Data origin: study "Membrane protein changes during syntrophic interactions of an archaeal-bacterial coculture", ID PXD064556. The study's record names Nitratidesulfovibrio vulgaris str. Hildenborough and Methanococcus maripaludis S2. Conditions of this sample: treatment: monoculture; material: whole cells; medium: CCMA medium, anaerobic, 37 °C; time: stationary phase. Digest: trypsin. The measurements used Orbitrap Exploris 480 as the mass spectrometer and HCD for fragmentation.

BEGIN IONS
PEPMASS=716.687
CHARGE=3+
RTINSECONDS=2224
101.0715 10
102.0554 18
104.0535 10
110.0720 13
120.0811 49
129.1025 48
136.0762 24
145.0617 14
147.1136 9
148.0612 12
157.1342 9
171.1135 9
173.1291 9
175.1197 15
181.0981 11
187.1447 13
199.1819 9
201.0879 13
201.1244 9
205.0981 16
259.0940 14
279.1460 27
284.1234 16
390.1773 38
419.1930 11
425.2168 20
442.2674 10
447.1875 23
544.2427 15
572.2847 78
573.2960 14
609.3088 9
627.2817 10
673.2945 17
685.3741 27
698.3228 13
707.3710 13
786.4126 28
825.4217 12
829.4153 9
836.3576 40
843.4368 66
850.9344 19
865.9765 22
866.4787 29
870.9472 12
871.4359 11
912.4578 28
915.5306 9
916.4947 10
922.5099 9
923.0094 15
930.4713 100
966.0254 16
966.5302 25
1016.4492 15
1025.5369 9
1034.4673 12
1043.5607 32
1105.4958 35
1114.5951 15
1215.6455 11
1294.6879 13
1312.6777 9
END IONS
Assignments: 101.0715 immonium Q, 102.0554 immonium E, 120.0811 immonium F, 136.0762 immonium Y, 145.0617 int(SG), 173.1291 int(LS-CO), 175.1197 y1, 201.1244 int(LS), 205.0981 b2, 284.1234 int(PGE), 390.1773 b4, 425.2168 y3, 447.1875 int(PGEY), 544.2427 b6, 572.2847 y4, 673.2945 b7, 685.3741 y5, 786.4126 y6, 825.4217 y7-H2O, 836.3576 b8, 843.4368 y7, 870.9472 y16-H2O 2+, 871.4359 y16-NH3 2+, 912.4578 y8-H2O, 930.4713 y8, 1016.4492 b10-H2O, 1025.5369 y9-H2O, 1034.4673 b10, 1043.5607 y9, 1105.4958 b11, 1114.5951 y10, 1215.6455 y11, 1294.6879 y12-H2O, 1312.6777 y12
Match: FGGQPGEYPTALSGTIFYSR
Confidence: 0.99
Molecular formula: C99H142N24O30
Theoretical neutral mass: 2147.0324 Da
Matched intensity: 66%
Bond coverage: 15 of 19
Stretches of unproven order: F1-G2, G3-Q4, P5-G6, Y18-S19